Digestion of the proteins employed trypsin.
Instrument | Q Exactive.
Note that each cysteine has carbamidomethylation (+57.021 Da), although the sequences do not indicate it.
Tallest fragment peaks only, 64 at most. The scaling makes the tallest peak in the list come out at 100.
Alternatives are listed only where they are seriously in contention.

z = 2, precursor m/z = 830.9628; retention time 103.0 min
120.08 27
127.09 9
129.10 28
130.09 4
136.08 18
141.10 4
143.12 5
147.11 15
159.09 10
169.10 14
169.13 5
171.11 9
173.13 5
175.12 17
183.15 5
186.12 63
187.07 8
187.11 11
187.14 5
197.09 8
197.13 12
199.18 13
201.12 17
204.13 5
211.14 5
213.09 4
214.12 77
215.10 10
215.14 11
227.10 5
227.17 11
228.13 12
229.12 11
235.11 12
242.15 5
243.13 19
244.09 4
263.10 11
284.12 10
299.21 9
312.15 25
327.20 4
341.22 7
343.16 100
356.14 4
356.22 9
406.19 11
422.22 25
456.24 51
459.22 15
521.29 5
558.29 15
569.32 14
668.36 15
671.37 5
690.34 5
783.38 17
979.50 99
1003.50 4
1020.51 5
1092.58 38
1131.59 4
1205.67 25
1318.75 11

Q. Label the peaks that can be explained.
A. 147.11 y1 +K | 422.22 y4 +TSS | 521.29 y5 +V | 668.36 y6 +F | 783.38 y7 +D | 979.50 y9 +PV | 1092.58 y10 +L | 1205.67 y11 +I | 1318.75 y12 +I | 214.12 b2 +NV | 343.16 b3 +E | 456.24 b4 +I | 569.32 b5 +I | 129.10 y1-H2O | 130.09 y1-NH3 | 197.09 b2-NH3 | 186.12 a2 | 169.13 internal PV-CO | 173.13 internal VT-CO | 183.15 internal LP-CO | 187.11 internal VD-CO | 197.13 internal PV | 199.18 internal II-CO | 201.12 internal VT | 211.14 internal LP | 215.10 internal VD | 215.14 internal EI-CO | 227.17 internal II | 229.12 internal VE | 235.11 internal DF-CO | 243.13 internal EI | 263.10 internal DF | 312.15 internal PVD | 356.22 internal EII | 459.22 internal PVDF | 558.29 internal PVDFV | 120.08 imm. F

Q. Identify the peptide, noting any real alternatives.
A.
* NVEIILPVDFVTSSK: 99%

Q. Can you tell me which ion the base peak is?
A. The signal at m/z 343.16 corresponds to b3, namely the first 3 residues (NVE), charge 1+.

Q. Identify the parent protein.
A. Phosphoglycerate kinase (PANT1444_LOCUS7628, A0A7S0HER1), residues 290 to 304.

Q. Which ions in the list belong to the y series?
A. y1, y4, y5, y6, y7, y9, y10, y11 and y12.